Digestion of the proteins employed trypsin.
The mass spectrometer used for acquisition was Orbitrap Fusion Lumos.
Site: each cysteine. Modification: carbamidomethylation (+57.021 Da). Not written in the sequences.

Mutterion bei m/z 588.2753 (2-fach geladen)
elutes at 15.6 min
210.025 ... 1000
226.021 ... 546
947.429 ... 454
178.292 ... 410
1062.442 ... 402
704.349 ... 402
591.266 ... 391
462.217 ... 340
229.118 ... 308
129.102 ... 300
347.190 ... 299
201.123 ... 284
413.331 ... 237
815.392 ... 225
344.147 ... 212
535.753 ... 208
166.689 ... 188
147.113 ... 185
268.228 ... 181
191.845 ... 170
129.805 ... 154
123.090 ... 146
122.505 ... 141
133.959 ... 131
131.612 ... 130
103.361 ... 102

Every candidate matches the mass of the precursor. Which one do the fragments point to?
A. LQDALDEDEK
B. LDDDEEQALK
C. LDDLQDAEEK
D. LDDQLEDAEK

Answer: D
Looking at matched b and y ions, we get 2 for A, 5 for B, 6 for C and 9 for D.

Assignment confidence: 99%
Explained peaks: y1 147.113; y3 347.190; y4 462.217; y5 591.266; y6 704.349; y8 947.429; y9 1062.442; b2 229.118; b3 344.147; y1-18 129.102; y7-17 815.392; a2 201.123